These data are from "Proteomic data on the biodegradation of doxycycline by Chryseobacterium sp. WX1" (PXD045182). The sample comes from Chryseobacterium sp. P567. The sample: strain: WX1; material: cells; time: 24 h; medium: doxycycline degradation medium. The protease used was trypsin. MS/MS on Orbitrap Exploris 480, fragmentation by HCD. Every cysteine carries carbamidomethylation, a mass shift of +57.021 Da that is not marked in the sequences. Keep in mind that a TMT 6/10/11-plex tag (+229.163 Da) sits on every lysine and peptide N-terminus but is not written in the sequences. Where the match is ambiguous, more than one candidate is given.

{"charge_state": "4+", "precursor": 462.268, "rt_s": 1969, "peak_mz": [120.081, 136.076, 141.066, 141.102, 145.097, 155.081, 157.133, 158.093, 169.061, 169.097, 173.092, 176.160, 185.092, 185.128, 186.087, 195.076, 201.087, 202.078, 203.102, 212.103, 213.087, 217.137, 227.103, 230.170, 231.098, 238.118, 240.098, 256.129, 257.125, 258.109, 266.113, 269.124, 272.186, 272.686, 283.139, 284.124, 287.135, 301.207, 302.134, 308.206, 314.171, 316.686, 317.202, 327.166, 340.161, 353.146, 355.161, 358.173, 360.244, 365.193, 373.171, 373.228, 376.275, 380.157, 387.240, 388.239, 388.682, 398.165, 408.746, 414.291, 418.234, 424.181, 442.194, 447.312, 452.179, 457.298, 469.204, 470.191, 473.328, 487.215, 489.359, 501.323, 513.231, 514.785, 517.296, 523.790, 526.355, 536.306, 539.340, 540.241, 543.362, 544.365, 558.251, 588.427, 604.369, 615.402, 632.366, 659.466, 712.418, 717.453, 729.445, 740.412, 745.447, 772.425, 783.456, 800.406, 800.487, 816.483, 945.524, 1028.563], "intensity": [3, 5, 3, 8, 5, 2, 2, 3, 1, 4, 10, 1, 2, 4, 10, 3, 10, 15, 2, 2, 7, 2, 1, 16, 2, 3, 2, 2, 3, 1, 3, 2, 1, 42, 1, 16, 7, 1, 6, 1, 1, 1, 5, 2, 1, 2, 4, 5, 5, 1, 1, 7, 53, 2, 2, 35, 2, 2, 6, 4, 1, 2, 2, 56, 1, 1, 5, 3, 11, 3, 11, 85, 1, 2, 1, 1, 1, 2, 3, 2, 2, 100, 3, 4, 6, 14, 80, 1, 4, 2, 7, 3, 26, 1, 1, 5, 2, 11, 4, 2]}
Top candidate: SALMIAETANAPAK (high)
Molecular formula: C75[13C]8H142N18[15N]2O24S | Theoretical neutral mass: 1845.0436 Da | Matched intensity: 81% | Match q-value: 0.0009 | Protein match: Large ribosomal subunit protein uL10 (rplJ, A0A411DI83) | Location: 81-94 | Specificity: one end was not made by the enzyme | Order not fixed by the main ion series: none
Fragment annotation:
- 141.10: AP-CO internal
- 145.10: TA-CO internal
- 155.08: TA-H2O internal
- 157.13: AL-CO internal
- 158.09: AN-CO internal
- 169.10: AP internal
- 173.09: TA internal
- 185.13: AL internal
- 186.09: AN internal
- 201.09: AE internal
- 203.10: ET-CO internal
- 213.09: ET-H2O internal
- 230.17: whole tag
- 231.10: ET internal
- 257.13: ANA internal
- 269.12: TAN-H2O internal
- 272.69: y(3)^2
- 283.14: NAP internal
- 284.12: AET-H2O internal
- 287.14: TAN internal
- 302.13: AET internal
- 308.21: y(4)^2
- 314.17: IAE internal
- 317.20: b(1)
- 358.17: TANA internal
- 360.24: a(2)
- 373.17: AETA internal
- 376.28: y(1)
- 388.24: b(2)
- 447.31: y(2)
- 473.33: a(3)
- 501.32: b(3)
- 526.36: y(3)-H2O
- 544.37: y(3)
- 604.37: a(4)
- 615.40: y(4)
- 632.37: b(4)
- 712.42: y(5)-NH3
- 717.45: a(5)
- 729.45: y(5)
- 745.45: b(5)
- 783.46: y(6)-NH3
- 800.49: y(6)
- 816.48: b(6)
- 945.52: b(7)
- 1028.56: b(8)-H2O